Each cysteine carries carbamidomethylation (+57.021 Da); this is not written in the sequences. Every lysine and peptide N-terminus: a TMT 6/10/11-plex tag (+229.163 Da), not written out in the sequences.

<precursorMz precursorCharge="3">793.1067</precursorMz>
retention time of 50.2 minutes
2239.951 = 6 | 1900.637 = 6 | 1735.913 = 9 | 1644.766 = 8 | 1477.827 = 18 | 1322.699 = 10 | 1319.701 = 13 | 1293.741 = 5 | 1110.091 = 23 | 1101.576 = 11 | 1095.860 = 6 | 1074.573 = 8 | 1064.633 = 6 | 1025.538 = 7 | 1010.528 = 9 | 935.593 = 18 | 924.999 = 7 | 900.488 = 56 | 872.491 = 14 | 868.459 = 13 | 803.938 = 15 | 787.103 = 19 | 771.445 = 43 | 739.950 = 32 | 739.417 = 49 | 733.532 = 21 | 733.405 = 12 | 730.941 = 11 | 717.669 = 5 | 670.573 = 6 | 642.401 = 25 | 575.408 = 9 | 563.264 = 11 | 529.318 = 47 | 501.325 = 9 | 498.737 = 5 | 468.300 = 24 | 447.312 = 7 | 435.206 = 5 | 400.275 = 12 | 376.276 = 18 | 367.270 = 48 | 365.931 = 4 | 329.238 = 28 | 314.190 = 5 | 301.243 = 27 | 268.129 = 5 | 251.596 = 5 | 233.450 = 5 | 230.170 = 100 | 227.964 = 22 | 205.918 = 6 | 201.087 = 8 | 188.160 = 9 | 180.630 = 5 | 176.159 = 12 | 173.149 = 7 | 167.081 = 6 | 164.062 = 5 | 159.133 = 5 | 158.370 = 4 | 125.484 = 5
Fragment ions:
376.276: y1 +K
733.532: y2 +K
367.270: y2 2+
935.593: y4 +SD
468.300: y4 2+
1064.633: y5 +E
1293.741: y7 +TQ
1477.827: y9 +PS
739.417: y9 2+
803.938: y10 2+ +E
1735.913: y11 +E
868.459: y11 2+
924.999: y12 2+ +I
329.238: b1 +V
400.275: b2 +A
529.318: b3 +E
642.401: b4 +I
771.445: b5 +E
900.488: b6 +E
1644.766: b13
301.243: a1
501.325: a3
872.491: a6
787.103: precursor-H2O 3+
201.087: internal-AE
230.170: tag ion
Call: VAEIEEPSTQESDKK
Confidence: high
Other candidates: nothing close
Modifications: only the fixed ones | Precursor mass error: -0.4 ppm | Share of listed intensity explained: 68% | Bonds covered: 11 of 14 | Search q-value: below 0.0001 | Precursor neutral mass: 2376.298 Da

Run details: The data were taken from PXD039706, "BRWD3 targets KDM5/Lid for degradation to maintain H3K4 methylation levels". Sample species: Drosophila melanogaster. Conditions of this sample: material: embryos; time: 18-24 h after egg laying; extract: anti-HA immunoprecipitation; mixed conditions: BRWD3-HA IP and Oregon-R control IP, 3 replicates each. Proteolysis: trypsin. Measured on Orbitrap Fusion (HCD).